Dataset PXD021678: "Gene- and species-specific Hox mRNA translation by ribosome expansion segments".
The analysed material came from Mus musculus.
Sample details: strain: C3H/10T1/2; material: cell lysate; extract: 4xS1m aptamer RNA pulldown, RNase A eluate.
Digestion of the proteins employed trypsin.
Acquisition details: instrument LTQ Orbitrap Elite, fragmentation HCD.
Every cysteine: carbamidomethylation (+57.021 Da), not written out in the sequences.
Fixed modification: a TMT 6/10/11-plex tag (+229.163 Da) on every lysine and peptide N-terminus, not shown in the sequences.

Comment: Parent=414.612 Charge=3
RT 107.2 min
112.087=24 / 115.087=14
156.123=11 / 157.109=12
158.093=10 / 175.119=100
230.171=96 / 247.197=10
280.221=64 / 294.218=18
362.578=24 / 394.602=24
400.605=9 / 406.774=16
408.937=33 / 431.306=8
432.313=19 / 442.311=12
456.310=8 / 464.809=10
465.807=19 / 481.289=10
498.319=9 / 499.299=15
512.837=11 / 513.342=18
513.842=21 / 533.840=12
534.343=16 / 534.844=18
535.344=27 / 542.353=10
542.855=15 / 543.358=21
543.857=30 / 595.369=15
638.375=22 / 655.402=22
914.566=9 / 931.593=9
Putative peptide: KPAGVRR (probable, 95%)
Mods: only the fixed ones; Elemental formula: C49[13C]8H102N16[15N]2O12; Theoretical neutral mass: 1240.8134 Da; Protein: Histone H1.2 (H1-2, P15864); Observed mass: 1240.814 Da; Residues the ladder does not order: P2-G4
Explained peaks:
Imm-R-NH3	112.087
y1-H2O	157.109
y1-NH3	158.093
y1	175.119
tag ion	230.171
b1++	294.218
b4++	406.774
precursor-NH3+++	408.937
b5++	456.310
internal-PAGVR	481.289
y6-NH3	638.375
y6	655.402